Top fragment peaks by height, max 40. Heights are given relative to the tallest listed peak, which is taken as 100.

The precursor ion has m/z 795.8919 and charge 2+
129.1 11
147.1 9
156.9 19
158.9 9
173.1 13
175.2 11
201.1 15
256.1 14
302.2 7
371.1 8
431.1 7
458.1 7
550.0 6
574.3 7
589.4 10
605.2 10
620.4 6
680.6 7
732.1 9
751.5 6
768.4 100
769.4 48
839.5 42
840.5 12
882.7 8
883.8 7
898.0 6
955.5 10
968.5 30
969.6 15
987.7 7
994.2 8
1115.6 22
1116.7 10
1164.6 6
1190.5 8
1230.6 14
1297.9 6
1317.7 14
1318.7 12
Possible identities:
1) SSVSDFEAPGGRPSVV - 99%
Modified residues: none | Calculated mass: 1589.7686 Da | Precursor error: +0.4 ppm | Explained intensity: 67% | Protein: Proline-rich protein 5 (Prr5, Q812A5)
Labelled peaks:
ion	m/z
y8	768.4
y9	839.5
y10	968.5
y11	1115.6
y12	1230.6
y13	1317.7
b2	175.2
b12	1190.5
y8-NH3	751.5
b3-H2O	256.1
b5-H2O	458.1
b6-H2O	605.2
a2	147.1
y8 isotope	769.4
y9 isotope	840.5
y10 isotope	969.6
y11 isotope	1116.7
y13 isotope	1318.7

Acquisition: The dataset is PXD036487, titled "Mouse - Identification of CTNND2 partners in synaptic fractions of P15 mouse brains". Sample species: Mus musculus. Brain subcellular fractionation gave CHAPS-solubilised synaptic membranes; co-IP used anti-CTNND2 or IgG cross-linked to protein G magnetic beads; on-bead trypsin/LysC digestion; C18 StageTip desalting; LC-MS/MS on an Orbitrap Fusion. Sample conditions: strain: Swiss; material: brain synaptic membrane fraction; time: postnatal day 15. The proteins had been digested by trypsin. The peptide ions were fragmented by HCD; the mass spectrometer was Orbitrap Fusion. Fragments were measured at unit resolution, so match them within 0.5 m/z.